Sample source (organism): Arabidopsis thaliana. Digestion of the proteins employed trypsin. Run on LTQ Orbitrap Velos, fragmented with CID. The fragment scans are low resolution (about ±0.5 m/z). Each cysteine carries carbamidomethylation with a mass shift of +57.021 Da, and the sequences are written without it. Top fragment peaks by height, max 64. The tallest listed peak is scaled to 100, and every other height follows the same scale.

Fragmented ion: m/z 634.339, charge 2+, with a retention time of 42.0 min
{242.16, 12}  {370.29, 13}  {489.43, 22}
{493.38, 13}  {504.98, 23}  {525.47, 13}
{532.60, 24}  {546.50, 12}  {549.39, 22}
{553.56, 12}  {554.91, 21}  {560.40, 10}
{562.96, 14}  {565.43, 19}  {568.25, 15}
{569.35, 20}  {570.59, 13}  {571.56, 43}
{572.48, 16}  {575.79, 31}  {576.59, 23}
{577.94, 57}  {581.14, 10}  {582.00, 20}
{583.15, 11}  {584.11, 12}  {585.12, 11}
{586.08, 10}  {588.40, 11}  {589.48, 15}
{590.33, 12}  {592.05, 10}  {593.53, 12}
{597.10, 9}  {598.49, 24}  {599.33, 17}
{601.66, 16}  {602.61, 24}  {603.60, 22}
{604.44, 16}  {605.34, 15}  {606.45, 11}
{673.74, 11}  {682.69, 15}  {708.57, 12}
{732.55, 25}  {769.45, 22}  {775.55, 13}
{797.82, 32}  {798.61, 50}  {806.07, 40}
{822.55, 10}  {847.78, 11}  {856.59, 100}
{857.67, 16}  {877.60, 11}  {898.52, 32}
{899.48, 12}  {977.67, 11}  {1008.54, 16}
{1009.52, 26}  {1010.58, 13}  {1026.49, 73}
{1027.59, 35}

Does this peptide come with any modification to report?
No, nothing to report.

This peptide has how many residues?
Number of residues: 11.

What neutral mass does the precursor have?
By the relation M = (m/z − 1.00728) × 2, M is 1266.663 Da.

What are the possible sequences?
  LKQEEFFGAAK 0.99

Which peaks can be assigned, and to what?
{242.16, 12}[b2+]  {370.29, 13}[b3+]  {489.43, 22}[unassigned]
{493.38, 13}[y5+]  {504.98, 23}[unassigned]  {525.47, 13}[unassigned]
{532.60, 24}[unassigned]  {546.50, 12}[unassigned]  {549.39, 22}[unassigned]
{553.56, 12}[unassigned]  {554.91, 21}[unassigned]  {560.40, 10}[unassigned]
{562.96, 14}[unassigned]  {565.43, 19}[unassigned]  {568.25, 15}[unassigned]
{569.35, 20}[unassigned]  {570.59, 13}[unassigned]  {571.56, 43}[unassigned]
{572.48, 16}[unassigned]  {575.79, 31}[unassigned]  {576.59, 23}[unassigned]
{577.94, 57}[y10++]  {581.14, 10}[unassigned]  {582.00, 20}[unassigned]
{583.15, 11}[unassigned]  {584.11, 12}[unassigned]  {585.12, 11}[unassigned]
{586.08, 10}[unassigned]  {588.40, 11}[unassigned]  {589.48, 15}[unassigned]
{590.33, 12}[unassigned]  {592.05, 10}[unassigned]  {593.53, 12}[unassigned]
{597.10, 9}[unassigned]  {598.49, 24}[unassigned]  {599.33, 17}[unassigned]
{601.66, 16}[unassigned]  {602.61, 24}[unassigned]  {603.60, 22}[unassigned]
{604.44, 16}[unassigned]  {605.34, 15}[unassigned]  {606.45, 11}[unassigned]
{673.74, 11}[unassigned]  {682.69, 15}[unassigned]  {708.57, 12}[unassigned]
{732.55, 25}[unassigned]  {769.45, 22}[y7+]  {775.55, 13}[b6+]
{797.82, 32}[unassigned]  {798.61, 50}[unassigned]  {806.07, 40}[unassigned]
{822.55, 10}[unassigned]  {847.78, 11}[unassigned]  {856.59, 100}[unassigned]
{857.67, 16}[unassigned]  {877.60, 11}[unassigned]  {898.52, 32}[y8+]
{899.48, 12}[y8+ iso1]  {977.67, 11}[unassigned]  {1008.54, 16}[y9-H2O+]
{1009.52, 26}[y9-NH3+]  {1010.58, 13}[y9-NH3+ iso1]  {1026.49, 73}[y9+]
{1027.59, 35}[y9+ iso1]

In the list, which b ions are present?
b2, b3 and b6.

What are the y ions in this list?
y5, y7, y8, y9 and y10.

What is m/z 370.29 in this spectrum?
At m/z 370.29 the ion is b3+, which denotes the first 3 residues (LKQ), charge 1+.

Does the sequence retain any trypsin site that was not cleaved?
The enzyme failed to cut after K2, giving a count of 1.